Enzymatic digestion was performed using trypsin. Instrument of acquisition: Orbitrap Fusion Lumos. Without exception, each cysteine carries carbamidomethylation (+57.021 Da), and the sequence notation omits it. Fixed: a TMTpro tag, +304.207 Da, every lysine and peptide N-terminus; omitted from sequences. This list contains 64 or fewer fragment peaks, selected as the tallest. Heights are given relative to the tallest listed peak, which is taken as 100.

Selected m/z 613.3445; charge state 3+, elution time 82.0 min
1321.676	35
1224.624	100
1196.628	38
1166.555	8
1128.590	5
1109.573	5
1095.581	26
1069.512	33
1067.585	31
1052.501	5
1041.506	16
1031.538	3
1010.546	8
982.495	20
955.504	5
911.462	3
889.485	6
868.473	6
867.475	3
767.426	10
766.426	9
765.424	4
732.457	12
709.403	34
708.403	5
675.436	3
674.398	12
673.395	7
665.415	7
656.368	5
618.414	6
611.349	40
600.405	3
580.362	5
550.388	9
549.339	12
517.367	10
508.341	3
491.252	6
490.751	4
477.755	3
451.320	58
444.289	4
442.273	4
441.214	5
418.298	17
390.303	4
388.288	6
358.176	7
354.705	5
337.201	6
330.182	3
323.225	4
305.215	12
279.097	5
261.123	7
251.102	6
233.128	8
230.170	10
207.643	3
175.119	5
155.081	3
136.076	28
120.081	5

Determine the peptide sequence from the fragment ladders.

The 3+ precursor ion, m/z 613.3445, has neutral mass 1837.012 Da.

y series, read from the C-terminus, starting from water plus a proton (19.018):
y1 451.320: +432.302 = K(+304.21)
y2 550.388: +99.068 = V
y3 665.415: +115.027 = D
End of the y ladder to MH+: 1172.60 = an unread stretch

Reading from the N-terminal end, the b series starts at a proton (1.007):
b1 418.298: +417.291 = L/I with the terminal +304.21
b2 517.367: +99.069 = V
b3 618.414: +101.047 = T
b4 675.436: +57.022 = G
b5 732.457: +57.021 = G
b7 1010.546: +278.089 = a gap that could be D + Y, or F + M, or M + M(+15.99)

Given the precursor mass, the b ion at 1010.546 and the y ion at 665.415 break bonds that are 163.07 apart: Y

From these steps alone: LVTGG(278.089 Da)YDVK. Any L could be I.

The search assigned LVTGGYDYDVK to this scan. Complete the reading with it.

278.089: YD, 278.090 by calculation
Its calculated mass is 1837.012 Da, and the precursor gives 1837.012.

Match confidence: 99%
Peak identities:
mz,ion
451.320,y1
550.388,y2
665.415,y3
418.298,b1
517.367,b2
618.414,b3
675.436,b4
732.457,b5
1010.546,b7
600.405,b3-H2O
390.303,a1
136.076,imm. Y
305.215,whole tag